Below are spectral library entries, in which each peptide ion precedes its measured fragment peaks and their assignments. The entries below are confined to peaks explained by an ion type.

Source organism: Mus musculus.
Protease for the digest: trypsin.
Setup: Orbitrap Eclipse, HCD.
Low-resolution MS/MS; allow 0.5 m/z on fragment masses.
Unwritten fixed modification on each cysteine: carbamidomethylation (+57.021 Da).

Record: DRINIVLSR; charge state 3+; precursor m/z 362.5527
245.13, 14 "y2-NH3+"; 255.03, 10 "b2-NH3+"; 262.19, 17 "y2+";
272.06, 11 "b2+"; 368.19, 2 "b3-NH3+"; 375.20, 100 "y3+";
376.17, 19 "y3+ iso1"; 385.20, 9 "b3+"; 386.20, 1 "b3+ iso1";
474.30, 37 "y4+"; 475.34, 5 "y4+ iso1"; 499.34, 83 "b4+";
500.36, 12 "b4+ iso1"; 612.40, 52 "b5+"; 613.50, 9 "b5+ iso1"
Est. probability: 0.99